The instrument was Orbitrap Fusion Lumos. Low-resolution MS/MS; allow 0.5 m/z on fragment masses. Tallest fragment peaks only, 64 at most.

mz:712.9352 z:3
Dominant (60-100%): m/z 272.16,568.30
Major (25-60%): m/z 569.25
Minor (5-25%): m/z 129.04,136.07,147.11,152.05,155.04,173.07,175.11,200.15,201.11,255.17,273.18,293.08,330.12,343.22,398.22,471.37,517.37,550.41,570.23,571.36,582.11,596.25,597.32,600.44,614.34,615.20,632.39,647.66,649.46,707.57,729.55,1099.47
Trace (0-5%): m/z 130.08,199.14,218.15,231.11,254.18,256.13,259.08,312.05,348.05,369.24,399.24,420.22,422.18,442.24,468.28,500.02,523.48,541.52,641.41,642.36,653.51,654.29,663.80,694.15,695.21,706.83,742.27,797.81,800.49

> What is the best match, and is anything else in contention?
GAAEEADS(+79.97)EDS(+79.97)DAEEKPVK, probability 0.99

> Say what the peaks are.
343.22  y3+
129.04  b2+
147.11  y1+
200.15  b3+
550.41  y10-H3PO4++
729.55  y6+
600.44  y5+
471.37  y4+
1099.47  y10-H3PO4+
800.49  y7+
663.80  y11++

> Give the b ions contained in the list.
b2 and b3.

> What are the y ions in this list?
y1, y3, y4, y5, y6, y7 and y11.

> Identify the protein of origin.
Tuftelin-interacting protein 11 (Tfip11, Q9ERA6), residues 89 to 107.

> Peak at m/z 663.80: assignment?
Ion: y11++. m/z: 663.80. Corresponds to the last 11 residues (EDSDAEEKPVK), charge 2+.